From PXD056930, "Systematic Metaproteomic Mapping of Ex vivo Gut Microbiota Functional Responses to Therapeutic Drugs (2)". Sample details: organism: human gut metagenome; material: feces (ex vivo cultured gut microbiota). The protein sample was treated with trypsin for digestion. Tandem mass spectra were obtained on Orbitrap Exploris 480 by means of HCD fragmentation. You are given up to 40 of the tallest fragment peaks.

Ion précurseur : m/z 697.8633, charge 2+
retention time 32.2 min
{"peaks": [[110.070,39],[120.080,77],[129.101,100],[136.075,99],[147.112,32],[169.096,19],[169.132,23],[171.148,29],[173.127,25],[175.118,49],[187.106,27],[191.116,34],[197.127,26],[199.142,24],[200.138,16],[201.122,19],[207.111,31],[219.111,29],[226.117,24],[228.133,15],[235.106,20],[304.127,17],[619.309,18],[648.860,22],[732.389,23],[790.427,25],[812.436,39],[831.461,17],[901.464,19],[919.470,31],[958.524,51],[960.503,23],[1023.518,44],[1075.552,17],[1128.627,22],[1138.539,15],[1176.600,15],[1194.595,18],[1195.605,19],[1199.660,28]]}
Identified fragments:
  175.118 y1
  1023.518 y8
  1138.539 y9
  120.080 F immonium
Ranking:
  KQDPDTLFFQR: fair, 75%